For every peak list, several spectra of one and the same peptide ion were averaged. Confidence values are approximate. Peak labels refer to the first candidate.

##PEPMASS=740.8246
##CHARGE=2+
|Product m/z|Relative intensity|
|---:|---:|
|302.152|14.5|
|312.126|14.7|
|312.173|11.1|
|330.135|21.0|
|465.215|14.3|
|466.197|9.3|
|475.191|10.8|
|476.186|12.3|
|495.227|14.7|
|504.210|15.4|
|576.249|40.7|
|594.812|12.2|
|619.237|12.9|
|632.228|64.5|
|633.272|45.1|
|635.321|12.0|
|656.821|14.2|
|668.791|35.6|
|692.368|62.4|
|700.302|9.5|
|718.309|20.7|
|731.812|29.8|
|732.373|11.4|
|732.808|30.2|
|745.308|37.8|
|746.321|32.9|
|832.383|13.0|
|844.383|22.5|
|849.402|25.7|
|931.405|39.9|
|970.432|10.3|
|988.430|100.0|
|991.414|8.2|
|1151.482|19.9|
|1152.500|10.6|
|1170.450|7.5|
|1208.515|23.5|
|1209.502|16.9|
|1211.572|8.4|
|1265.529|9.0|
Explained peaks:
- y2, 312.173
- y4, 632.228
- y5, 745.308
- y6, 844.383
- y7, 931.405
- y7^2, 466.197
- y8, 988.430
- y9, 1151.482
- y9^2, 576.249
- y10, 1208.515
- y11, 1265.529
- y11^2, 633.272
- y12^2, 668.791
- b5, 330.135
- b10, 849.402
- y8-H2O, 970.432
- b5-H2O, 312.126
- b6-H2O, 475.191
- b8-H2O, 619.237
- b9-H2O, 718.309
- b11-H2O, 991.414
- precursor-H2O^2, 731.812
- y5 iso1, 746.321
- y9 iso1, 1152.500
- y10 iso1, 1209.502
Likeliest peptide: GSAGGYGSVLC(cam)C(cam)HR, 99%
Formula: C59H93N21O20S2; Calculated monoisotopic mass: 1479.6347 Da; Share of listed intensity explained: 73%; Cleavages seen: 10 of 13; Order taken from the database: G1-S2, H13-R14

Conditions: Sample origin: Zea mays. Which fragmentation method? CID.